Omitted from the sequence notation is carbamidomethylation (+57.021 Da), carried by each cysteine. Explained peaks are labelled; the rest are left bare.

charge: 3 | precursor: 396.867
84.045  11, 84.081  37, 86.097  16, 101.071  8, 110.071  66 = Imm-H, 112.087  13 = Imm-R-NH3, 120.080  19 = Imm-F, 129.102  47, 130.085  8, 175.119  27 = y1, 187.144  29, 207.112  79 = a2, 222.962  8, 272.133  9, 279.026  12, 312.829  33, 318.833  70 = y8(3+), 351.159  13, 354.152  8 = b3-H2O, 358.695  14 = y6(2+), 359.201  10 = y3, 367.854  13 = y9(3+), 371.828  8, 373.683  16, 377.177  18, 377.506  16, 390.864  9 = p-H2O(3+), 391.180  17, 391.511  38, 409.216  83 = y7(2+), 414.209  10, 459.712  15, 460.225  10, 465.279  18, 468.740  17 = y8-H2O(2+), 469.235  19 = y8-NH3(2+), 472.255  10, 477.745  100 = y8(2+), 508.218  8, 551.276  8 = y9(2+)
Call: SFHTSRNPSR
Confidence in the match: near certain
Elemental formula: C49H77N19O16; Cleavages seen: 6 of 9; Protein match: Dual specificity protein kinase CLK3 (CLK3, P49761); Position in protein: 481-490; Protein's organism: Homo sapiens; Neutral mass: 1187.579 Da; Order not fixed by the main ion series: S5-N7, P8-S9

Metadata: Species in the dataset: Homo sapiens and Mus musculus. Proteins were subjected to digestion with trypsin. The instrument used was Q Exactive.